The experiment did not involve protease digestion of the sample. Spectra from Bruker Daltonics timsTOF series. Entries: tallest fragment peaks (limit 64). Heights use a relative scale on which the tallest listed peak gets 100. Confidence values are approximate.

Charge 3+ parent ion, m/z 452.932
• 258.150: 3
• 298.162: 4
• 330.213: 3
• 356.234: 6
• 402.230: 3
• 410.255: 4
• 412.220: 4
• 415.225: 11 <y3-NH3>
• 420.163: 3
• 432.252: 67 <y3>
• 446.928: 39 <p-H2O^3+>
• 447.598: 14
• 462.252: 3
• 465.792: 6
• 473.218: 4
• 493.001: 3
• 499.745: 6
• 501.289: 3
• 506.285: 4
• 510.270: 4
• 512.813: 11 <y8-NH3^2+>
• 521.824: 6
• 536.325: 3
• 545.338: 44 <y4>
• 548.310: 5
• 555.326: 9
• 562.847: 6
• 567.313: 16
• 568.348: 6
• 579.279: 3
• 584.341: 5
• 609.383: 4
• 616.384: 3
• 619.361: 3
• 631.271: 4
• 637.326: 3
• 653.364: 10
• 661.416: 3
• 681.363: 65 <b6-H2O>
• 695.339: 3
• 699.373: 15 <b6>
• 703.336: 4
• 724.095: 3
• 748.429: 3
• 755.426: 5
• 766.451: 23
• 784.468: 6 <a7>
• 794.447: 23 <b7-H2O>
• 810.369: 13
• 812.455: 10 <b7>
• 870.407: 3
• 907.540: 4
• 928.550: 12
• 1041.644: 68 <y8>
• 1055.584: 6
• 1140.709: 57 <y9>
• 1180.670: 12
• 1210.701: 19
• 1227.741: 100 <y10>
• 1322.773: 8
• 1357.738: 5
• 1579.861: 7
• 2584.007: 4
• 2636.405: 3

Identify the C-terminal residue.
Arginine, R.

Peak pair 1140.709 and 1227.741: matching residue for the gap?
The peaks are 87.032 apart, matching serine (S) with residue mass 87.032.

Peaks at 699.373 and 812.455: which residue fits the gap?
The separation is 113.082, consistent with leucine or isoleucine (L/I) at residue mass 113.084.

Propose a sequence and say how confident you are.
#1 ESVLRNIIKER (99%)

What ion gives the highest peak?
At m/z 1227.741 the ion is y10, which denotes the last 10 residues (SVLRNIIKER), charge 1+.

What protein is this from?
Cytochrome P450 20A1 (CYP20A1, Q6UW02), residues 232 to 242.

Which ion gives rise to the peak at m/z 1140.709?
The annotation at m/z 1140.709 is y9, which stands for the last 9 residues (VLRNIIKER), charge 1+.

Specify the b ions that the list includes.
b6 and b7.